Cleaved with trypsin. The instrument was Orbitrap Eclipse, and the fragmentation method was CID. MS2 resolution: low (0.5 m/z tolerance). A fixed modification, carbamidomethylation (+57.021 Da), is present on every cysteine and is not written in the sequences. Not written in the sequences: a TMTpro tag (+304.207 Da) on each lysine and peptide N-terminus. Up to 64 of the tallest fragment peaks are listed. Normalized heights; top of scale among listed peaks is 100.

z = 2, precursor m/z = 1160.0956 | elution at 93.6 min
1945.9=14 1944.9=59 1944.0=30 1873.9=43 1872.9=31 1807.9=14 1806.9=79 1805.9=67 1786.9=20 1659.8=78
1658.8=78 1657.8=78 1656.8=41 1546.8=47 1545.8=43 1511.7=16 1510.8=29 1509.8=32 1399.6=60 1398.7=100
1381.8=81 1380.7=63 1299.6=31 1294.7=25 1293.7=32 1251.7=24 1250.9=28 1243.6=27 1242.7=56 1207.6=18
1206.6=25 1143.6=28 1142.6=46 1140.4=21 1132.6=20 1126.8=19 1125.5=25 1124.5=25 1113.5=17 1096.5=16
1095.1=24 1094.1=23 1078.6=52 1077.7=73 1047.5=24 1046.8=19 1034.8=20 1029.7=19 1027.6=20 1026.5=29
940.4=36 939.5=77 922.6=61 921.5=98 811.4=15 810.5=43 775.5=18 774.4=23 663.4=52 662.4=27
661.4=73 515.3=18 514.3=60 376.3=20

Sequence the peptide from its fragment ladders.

The neutral mass calculated from the precursor m/z 1160.0956 and charge 2+ is 2318.177 Da.

y series, C-terminal end first, starting from the mass of water plus a proton (19.018):
y(n) 514.3: +495.3 = an open gap
y(n) 661.4: +147.1 = F
y(n) 774.4: +113.0 = L/I
y(n) 921.5: +147.1 = F
y(n) 1077.7: +156.2 = a gap, perhaps R, or G + V
y(n) 1206.6: +128.9 = E
y(n) 1293.7: +87.1 = S
y(n) 1380.7: +87.0 = S
y(n) 1509.8: +129.1 = E
y(n) 1656.8: +147.0 = F
y(n) 1872.9: +216.1 = a gap, perhaps D + T, or E + S
y(n) 1944.0: +71.1 = A
MH+ exceeds the last y ion by 375.2, corresponding to A with the terminal +304.21

The b series is read from the N-terminus and starts from a proton (1.007):
b1 376.3: +375.3 = A with the terminal +304.21
b(n) 663.4: +287.1 = a gap, perhaps M + R, or T + W
b(n) 810.5: +147.1 = F
b(n) 939.5: +129.0 = E
b(n) 1026.5: +87.0 = S
b(n) 1113.5: +87.0 = S
b(n) 1242.7: +129.2 = E
b(n) 1299.6: +56.9 = G
b(n) 1398.7: +99.1 = V
b(n) 1545.8: +147.1 = F
b(n) 1805.9: +260.1 = a gap, perhaps E + M, or F + L/I, or L/I + M(+15.99), or P + Y
Gap between the last b ion and the whole peptide (MH+, less water): 495.3 = an open gap

The steps fix AA<216.1>FESSEGVFLF<495.3>, where a mass stands for residues that they leave open. L is written for L/I.

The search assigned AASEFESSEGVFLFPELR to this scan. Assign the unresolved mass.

216.1 = SE (calculated 216.075)
495.3 = PELR (calculated 495.281)
Its calculated mass is 2318.176 Da, and the precursor gives 2318.177.

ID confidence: confident
Peak annotations:
1398.7: b11
921.5: y7
1806.9: b14 M+1
939.5: b6
661.4: y5
1077.7: y9
1805.9: b14
1380.7: y12
922.6: y7 M+1
514.3: y4
1399.6: b11 M+1
1242.7: b9
1078.6: y9 M+1
663.4: b4
1546.8: b12 M+1
1545.8: b12
1873.9: y16 M+1
810.5: b5
1656.8: y14
940.4: b6 M+1
1509.8: y13
1293.7: y11
1299.6: b10
1872.9: y16
1944.0: y17
1510.8: y13 M+1
1026.5: b7
662.4: y5 M+1
1243.6: b9 M+1
1294.7: y11 M+1
1206.6: y10
774.4: y6
376.3: b1
1027.6: b7 M+1
1207.6: y10 M+1
515.3: y4 M+1
1113.5: b8
1096.5: b8-NH3
811.4: b5 M+1